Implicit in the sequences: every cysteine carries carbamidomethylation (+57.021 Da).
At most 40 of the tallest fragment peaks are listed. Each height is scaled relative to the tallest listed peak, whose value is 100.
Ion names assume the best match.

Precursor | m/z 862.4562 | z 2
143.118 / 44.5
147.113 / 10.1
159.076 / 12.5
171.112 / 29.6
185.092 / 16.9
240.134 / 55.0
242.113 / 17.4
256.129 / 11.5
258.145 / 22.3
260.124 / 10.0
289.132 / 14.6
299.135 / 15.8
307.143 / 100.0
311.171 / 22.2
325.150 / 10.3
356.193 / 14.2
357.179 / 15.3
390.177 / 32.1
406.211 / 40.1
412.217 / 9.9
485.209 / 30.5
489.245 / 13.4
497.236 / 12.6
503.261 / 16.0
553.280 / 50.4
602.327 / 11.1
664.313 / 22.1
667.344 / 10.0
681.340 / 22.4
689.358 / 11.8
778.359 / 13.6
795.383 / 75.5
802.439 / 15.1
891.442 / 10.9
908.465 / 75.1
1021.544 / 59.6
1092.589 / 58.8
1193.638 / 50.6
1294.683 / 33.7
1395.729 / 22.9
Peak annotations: y2 (307.143), y6 (795.383), y7 (908.465), y8 (1021.544), y9 (1092.589), b3-H2O (240.134), y10 (1193.638), y4 (553.280), a2 (143.118), y3 (406.211), y11 (1294.683), int(NQF) (390.177), b2 (171.112), y12 (1395.729), y5 (681.340), b3 (258.145), b4-H2O (311.171), y5-NH3 (664.313), int(SAT-H2O) (242.113), int(LNQF) (503.261), y2-H2O (289.132), int(LNQ) (356.193), y6-NH3 (778.359), int(NQFV) (489.245), int(SA) (159.076), y12-H2O++ (689.358), y7-NH3 (891.442), y1 (147.113), int(SAT) (260.124), b5-H2O (412.217)
Proposed peptide: GISATTTALLNQFVCK
Match confidence: very strong, 99%
Alternatives: none found
Modified residues: only the fixed ones; Elemental formula: C75H126N20O24S; Mass error: +0.2 ppm; Matched intensity: 87%; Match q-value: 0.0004; Order taken from the database: G1-I2

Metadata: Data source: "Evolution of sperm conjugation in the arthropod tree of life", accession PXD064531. The sample: organism: Cuerna striata; material: spermatostyles (pooled from several males); extract: SDS-PAGE gel slice, in-gel tryptic digest; fraction: gel slice 3. Digestion: trypsin. Acquired on Orbitrap Fusion Lumos.